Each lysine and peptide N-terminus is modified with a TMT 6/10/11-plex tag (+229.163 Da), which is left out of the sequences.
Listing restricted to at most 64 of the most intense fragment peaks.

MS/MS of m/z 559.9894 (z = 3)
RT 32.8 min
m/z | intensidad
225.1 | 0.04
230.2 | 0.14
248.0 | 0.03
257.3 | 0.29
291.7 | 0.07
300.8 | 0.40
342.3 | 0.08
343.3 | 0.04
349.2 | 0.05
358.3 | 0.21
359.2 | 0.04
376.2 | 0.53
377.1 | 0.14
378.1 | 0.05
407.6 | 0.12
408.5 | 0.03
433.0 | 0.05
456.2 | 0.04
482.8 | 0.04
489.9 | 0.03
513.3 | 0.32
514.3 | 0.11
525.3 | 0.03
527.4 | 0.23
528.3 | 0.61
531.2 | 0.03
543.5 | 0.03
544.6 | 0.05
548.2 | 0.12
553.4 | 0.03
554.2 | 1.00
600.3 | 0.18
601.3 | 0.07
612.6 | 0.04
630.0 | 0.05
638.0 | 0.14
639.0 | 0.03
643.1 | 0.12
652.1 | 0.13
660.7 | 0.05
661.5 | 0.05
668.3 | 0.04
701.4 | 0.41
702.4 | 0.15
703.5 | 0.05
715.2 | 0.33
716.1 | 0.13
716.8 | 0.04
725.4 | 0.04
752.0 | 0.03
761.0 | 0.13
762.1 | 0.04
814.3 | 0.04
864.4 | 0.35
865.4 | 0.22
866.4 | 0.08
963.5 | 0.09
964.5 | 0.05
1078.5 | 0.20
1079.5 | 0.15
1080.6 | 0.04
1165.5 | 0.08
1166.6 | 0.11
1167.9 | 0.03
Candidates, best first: {"LLSSAYVDSHK": "99%"}
Modifications: only the fixed ones
Mass error: -2.3 ppm
Bond coverage: 8 of 10
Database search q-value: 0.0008
Source protein: Small ribosomal subunit protein mS27 (MRPS27, Q92552)
Protein's organism: Homo sapiens
Specificity: one end was not made by the enzyme
Residues whose order the peaks leave open: S3-A5
Ion assignments: {"y2++": 257.3, "y3++": 300.8, "b5-H2O++": 342.3, "y4++ or y1-H2O+": 358.3, "y1+": 376.2, "y1+ M+1": 377.1, "y5++": 407.6, "b2+": 456.2, "y2+": 513.3, "y2+ M+1": 514.3, "b3-H2O+": 525.3, "p-H2O+++": 554.2, "y3+": 600.3, "y3+ M+1": 601.3, "b10++": 652.1, "y10++": 668.3, "b5+": 701.4, "b5+ M+1": 702.4, "y4+": 715.2, "y4+ M+1": 716.1, "y5+": 814.3, "b6+": 864.4, "b6+ M+1": 865.4, "b7+": 963.5, "b7+ M+1": 964.5, "b8+": 1078.5, "b8+ M+1": 1079.5, "b9+": 1165.5}

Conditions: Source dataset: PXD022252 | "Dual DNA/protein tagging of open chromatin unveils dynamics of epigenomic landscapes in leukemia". Sample from Homo sapiens. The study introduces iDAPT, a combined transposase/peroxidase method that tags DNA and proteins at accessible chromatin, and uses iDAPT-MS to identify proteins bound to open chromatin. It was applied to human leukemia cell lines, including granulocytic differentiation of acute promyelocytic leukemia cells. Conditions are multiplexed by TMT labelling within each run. Sample conditions: material: nuclear lysate; extract: streptavidin enrichment of biotin-tagged chromatin proteins. The proteins underwent trypsin digestion. Setup: LTQ Orbitrap, CID. Fragment tolerance: 0.5 m/z.